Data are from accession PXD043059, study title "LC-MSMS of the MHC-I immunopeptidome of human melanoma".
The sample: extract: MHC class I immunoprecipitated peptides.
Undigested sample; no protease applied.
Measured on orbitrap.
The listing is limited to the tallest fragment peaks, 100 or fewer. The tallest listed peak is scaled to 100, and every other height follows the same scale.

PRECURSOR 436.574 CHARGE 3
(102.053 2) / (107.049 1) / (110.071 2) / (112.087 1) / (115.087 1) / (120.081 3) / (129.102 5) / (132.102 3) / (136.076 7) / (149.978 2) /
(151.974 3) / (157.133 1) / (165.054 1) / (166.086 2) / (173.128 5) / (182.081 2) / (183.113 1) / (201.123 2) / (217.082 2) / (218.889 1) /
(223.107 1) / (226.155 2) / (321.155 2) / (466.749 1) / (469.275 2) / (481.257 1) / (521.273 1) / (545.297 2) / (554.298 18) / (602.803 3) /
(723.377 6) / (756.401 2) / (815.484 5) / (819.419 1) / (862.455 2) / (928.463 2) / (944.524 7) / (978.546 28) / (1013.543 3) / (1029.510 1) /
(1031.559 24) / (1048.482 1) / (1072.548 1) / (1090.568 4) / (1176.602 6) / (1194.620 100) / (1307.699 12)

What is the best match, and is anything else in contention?
LSEVRGGGLTRY (high, 99%)

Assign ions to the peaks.
182.081 (y1) | 723.377 (y7) | 978.546 (y9) | 554.298 (y10^2+) | 1194.620 (y11) | 201.123 (b2) | 756.401 (b8) | 321.155 (y2-NH3) | 862.455 (y8-NH3) | 1090.568 (y10-NH3) | 545.297 (y10-H2O^2+) | 1176.602 (y11-H2O) | 183.113 (b2-H2O) | 173.128 (a2) | 1307.699 (prec) | 217.082 (int(SE)) | 112.087 (imm(R-NH3)) | 136.076 (imm(Y))

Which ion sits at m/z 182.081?
m/z: 182.081 | Ion: y1 | Description: the last residue (Y), charge 1+

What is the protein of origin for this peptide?
SKA complex subunit 1 (SKA1, Q96BD8), residues 241 to 252.

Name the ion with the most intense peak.
It is y11 at m/z 1194.620: the last 11 residues (SEVRGGGLTRY), charge 1+.

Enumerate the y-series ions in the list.
y1, y7, y9, y10 and y11.